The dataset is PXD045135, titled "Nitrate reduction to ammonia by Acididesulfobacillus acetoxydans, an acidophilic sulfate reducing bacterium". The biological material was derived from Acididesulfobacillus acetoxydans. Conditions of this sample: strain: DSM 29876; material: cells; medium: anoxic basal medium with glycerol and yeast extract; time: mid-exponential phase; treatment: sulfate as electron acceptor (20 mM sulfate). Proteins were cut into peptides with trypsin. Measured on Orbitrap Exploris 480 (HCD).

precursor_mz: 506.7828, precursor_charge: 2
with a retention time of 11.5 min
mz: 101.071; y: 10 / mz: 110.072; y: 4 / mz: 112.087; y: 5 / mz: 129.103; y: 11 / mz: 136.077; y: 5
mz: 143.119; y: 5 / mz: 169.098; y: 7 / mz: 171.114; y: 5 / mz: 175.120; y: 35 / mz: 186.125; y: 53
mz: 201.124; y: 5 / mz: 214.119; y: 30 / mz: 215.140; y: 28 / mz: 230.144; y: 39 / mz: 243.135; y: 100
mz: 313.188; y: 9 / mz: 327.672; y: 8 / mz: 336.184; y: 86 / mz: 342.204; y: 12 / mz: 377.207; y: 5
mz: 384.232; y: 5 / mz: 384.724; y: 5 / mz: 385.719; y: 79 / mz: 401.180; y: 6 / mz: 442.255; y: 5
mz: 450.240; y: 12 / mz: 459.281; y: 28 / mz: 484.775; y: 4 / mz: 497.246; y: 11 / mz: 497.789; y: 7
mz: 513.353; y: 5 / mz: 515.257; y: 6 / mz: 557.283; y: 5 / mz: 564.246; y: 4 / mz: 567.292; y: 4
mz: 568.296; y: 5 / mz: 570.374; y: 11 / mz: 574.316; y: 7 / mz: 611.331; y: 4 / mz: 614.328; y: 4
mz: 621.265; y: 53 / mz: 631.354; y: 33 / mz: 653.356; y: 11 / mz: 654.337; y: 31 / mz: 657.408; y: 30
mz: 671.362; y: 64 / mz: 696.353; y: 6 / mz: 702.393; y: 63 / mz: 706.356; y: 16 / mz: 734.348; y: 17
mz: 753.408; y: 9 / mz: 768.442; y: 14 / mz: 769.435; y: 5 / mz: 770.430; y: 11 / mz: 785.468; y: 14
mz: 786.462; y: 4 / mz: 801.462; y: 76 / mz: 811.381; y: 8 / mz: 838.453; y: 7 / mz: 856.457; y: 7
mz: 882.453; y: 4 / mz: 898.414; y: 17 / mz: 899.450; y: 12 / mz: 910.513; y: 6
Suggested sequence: IEVPDAGRR
ID confidence: near certain
Intensity explained: 50% | Bonds covered: 5 of 8 | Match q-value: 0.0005 | Protein match: Phosphoglucosamine mutase (glmM, A0A8S0WEQ4) | Species: Acididesulfobacillus acetoxydans | Neutral mass: 1011.551 Da | Termini: one end was not made by the enzyme | Order not fixed by the main ion series: P4-D5, A6-R8
What each peak is:
mz: 101.071; y: 10; label: n/a / mz: 110.072; y: 4; label: n/a / mz: 112.087; y: 5; label: imm(R-17) / mz: 129.103; y: 11; label: n/a / mz: 136.077; y: 5; label: n/a
mz: 143.119; y: 5; label: n/a / mz: 169.098; y: 7; label: n/a / mz: 171.114; y: 5; label: n/a / mz: 175.120; y: 35; label: y1 / mz: 186.125; y: 53; label: n/a
mz: 201.124; y: 5; label: n/a / mz: 214.119; y: 30; label: n/a / mz: 215.140; y: 28; label: a2 / mz: 230.144; y: 39; label: y4^2 / mz: 243.135; y: 100; label: b2
mz: 313.188; y: 9; label: n/a / mz: 327.672; y: 8; label: y6-17^2 / mz: 336.184; y: 86; label: y6^2 / mz: 342.204; y: 12; label: b3 / mz: 377.207; y: 5; label: y7-17^2
mz: 384.232; y: 5; label: n/a / mz: 384.724; y: 5; label: n/a / mz: 385.719; y: 79; label: y7^2 / mz: 401.180; y: 6; label: n/a / mz: 442.255; y: 5; label: y4-17
mz: 450.240; y: 12; label: y8^2 / mz: 459.281; y: 28; label: y4 / mz: 484.775; y: 4; label: n/a / mz: 497.246; y: 11; label: internal-PDAGR / mz: 497.789; y: 7; label: n/a
mz: 513.353; y: 5; label: n/a / mz: 515.257; y: 6; label: n/a / mz: 557.283; y: 5; label: y5-17 / mz: 564.246; y: 4; label: n/a / mz: 567.292; y: 4; label: n/a
mz: 568.296; y: 5; label: n/a / mz: 570.374; y: 11; label: n/a / mz: 574.316; y: 7; label: n/a / mz: 611.331; y: 4; label: n/a / mz: 614.328; y: 4; label: n/a
mz: 621.265; y: 53; label: n/a / mz: 631.354; y: 33; label: n/a / mz: 653.356; y: 11; label: y6-18 / mz: 654.337; y: 31; label: y6-17 / mz: 657.408; y: 30; label: n/a
mz: 671.362; y: 64; label: y6 / mz: 696.353; y: 6; label: n/a / mz: 702.393; y: 63; label: n/a / mz: 706.356; y: 16; label: n/a / mz: 734.348; y: 17; label: n/a
mz: 753.408; y: 9; label: y7-17 / mz: 768.442; y: 14; label: n/a / mz: 769.435; y: 5; label: n/a / mz: 770.430; y: 11; label: y7 / mz: 785.468; y: 14; label: n/a
mz: 786.462; y: 4; label: n/a / mz: 801.462; y: 76; label: n/a / mz: 811.381; y: 8; label: n/a / mz: 838.453; y: 7; label: b8 / mz: 856.457; y: 7; label: n/a
mz: 882.453; y: 4; label: y8-17 / mz: 898.414; y: 17; label: n/a / mz: 899.450; y: 12; label: n/a / mz: 910.513; y: 6; label: n/a